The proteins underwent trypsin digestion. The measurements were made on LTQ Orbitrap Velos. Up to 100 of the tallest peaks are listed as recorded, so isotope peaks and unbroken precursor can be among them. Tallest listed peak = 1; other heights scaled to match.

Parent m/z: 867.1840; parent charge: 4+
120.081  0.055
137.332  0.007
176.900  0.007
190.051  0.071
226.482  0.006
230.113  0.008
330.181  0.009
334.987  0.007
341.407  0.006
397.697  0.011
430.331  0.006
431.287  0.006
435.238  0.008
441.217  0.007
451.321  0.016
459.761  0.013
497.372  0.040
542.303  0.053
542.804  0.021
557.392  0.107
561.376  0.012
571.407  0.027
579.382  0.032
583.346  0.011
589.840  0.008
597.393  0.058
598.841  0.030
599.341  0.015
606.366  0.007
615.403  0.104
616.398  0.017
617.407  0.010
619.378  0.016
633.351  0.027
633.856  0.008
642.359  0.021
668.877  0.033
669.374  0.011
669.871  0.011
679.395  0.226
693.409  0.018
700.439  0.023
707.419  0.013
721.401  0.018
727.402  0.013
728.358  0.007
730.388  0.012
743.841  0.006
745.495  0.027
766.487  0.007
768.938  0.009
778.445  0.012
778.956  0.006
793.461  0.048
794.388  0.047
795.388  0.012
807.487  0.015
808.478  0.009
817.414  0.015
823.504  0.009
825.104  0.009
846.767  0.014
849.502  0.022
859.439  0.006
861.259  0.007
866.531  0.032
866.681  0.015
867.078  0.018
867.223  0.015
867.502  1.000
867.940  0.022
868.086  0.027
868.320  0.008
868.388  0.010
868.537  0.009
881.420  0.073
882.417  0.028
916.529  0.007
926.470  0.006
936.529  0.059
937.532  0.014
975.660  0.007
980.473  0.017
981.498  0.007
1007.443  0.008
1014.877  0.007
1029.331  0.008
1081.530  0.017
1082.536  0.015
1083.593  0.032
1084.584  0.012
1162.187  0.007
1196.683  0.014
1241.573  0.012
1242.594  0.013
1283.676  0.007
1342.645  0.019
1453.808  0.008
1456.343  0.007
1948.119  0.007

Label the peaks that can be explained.
435.238 y3, 794.388 y6, 397.697 y6 2+, 881.420 y7, 441.217 y7 2+, 980.473 y8, 1081.530 y9, 1241.573 y10, 606.366 b3, 707.419 b4, 808.478 b5, 936.529 b6, 1083.593 b7, 1196.683 b8, 1453.808 b11, 730.388 y6-CH4SO, 795.388 y6 13C, 882.417 y7 13C, 937.532 b6 13C, 1082.536 y9 13C

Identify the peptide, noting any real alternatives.
[iTRAQ8plex]-TSLTTQFLSAVTAGFFM[Oxidation]TC[Carbamidomethyl]TVSPFDM[Oxidation]IR 99%

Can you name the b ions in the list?
b3, b4, b5, b6, b7, b8 and b11.